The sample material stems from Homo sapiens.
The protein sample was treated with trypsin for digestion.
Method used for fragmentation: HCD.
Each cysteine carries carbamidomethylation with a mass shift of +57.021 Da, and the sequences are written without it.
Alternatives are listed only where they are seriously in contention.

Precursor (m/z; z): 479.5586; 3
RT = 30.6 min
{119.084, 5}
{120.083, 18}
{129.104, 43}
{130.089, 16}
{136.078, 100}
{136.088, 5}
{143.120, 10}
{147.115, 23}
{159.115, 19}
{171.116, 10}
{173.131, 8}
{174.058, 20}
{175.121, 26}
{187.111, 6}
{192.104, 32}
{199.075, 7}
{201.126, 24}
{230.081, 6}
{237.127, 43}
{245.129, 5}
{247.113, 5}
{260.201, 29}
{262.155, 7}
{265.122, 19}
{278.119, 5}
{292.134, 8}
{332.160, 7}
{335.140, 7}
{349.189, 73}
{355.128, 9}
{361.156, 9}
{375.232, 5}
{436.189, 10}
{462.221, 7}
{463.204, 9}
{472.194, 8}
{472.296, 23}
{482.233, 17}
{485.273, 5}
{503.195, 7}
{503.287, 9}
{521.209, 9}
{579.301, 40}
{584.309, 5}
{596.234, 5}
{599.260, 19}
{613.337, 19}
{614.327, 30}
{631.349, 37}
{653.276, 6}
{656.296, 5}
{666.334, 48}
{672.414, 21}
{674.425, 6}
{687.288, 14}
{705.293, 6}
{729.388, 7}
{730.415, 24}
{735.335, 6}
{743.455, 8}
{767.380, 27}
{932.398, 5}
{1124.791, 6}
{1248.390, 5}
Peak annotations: y1 175.12 | y2 262.16 | y3 349.19 | y5 579.30 | y6 666.33 | y7 767.38 | b2 265.12 | b5 599.26 | y2-NH3 245.13 | y3-NH3 332.16 | y4-H2O 462.22 | y4-NH3 463.20 | b2-H2O 247.11 | a2 237.13 | int YNG 335.14 | int TYNG 436.19 | Y immonium 136.08
ID: YTYNGATSVMSSR
Certainty: confident, 99%
Modifications: none
Formula: C60H93N17O22S
Mass error: +9.6 ppm
Matched intensity: 42%
Source protein: Claudin-10 (CLDN10, P78369)
Protein positions: 192-204
Precursor neutral mass: 1435.654 Da
Residues the ladder does not order: Y1-T2, Y3-G5, V9-M10